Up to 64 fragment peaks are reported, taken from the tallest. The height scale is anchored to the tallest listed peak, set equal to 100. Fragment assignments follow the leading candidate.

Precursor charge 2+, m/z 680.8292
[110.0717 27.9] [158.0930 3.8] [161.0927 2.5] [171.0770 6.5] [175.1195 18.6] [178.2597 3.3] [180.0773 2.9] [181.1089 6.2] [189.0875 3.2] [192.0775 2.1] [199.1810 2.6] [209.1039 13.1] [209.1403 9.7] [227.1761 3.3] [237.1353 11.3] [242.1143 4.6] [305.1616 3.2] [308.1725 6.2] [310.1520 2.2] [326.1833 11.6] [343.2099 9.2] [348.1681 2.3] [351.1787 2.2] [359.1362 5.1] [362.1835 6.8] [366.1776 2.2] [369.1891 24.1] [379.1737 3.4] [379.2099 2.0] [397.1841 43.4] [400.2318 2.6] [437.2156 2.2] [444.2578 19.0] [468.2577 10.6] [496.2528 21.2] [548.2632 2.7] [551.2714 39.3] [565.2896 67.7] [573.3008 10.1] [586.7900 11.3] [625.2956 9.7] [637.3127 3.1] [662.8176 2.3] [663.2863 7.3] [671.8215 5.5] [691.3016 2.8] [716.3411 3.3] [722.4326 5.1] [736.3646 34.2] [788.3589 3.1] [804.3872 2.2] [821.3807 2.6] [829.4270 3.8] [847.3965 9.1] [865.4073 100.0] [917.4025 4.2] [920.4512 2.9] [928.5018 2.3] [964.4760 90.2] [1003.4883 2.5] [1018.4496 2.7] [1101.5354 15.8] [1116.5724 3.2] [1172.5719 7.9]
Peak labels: {"y1 +R": 175.1195, "y3 +PA": 343.2099, "y4 +T": 444.2578, "y5 +E": 573.3008, "y6 +Y": 736.3646, "y7 +E": 865.4073, "y8 +V": 964.4760, "y9 +H": 1101.5354, "y9^2": 551.2714, "y10 +A": 1172.5719, "y10^2": 586.7900, "y11^2 +T": 637.3127, "b2 +ST": 189.0875, "b4 +AH": 397.1841, "b5 +V": 496.2528, "b6 +E": 625.2956, "b7 +Y": 788.3589, "b8 +E": 917.4025, "b9 +T": 1018.4496, "y1-17": 158.0930, "y3-17": 326.1833, "y7-18": 847.3965, "b2-18": 171.0770, "b3-18": 242.1143, "b4-18": 379.1737, "a2": 161.0927, "a4": 369.1891, "a5": 468.2577, "prec-18^2": 671.8215, "internal AH-28": 181.1089, "internal AH": 209.1039, "internal HV-28": 209.1403, "internal HV": 237.1353, "internal AHV": 308.1725, "internal TAH": 310.1520, "internal HVE-18": 348.1681, "internal HVE": 366.1776, "internal AHVE": 437.2156, "imm H": 110.0717}
First choice: STAHVEYETPAR
Confidence: 99%
PTMs: none
Elemental formula: C58H89N17O21
Precursor mass error: +1.4 ppm
Termini: one end was not made by the enzyme
Residues whose order the peaks leave open: P10-A11

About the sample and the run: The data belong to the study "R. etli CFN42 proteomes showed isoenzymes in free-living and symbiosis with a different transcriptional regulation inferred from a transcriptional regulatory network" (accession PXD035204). The analysed material came from Rhizobium etli CFN 42. Peptides were produced with trypsin as the protease. Fragment spectra were generated by HCD and measured on LTQ.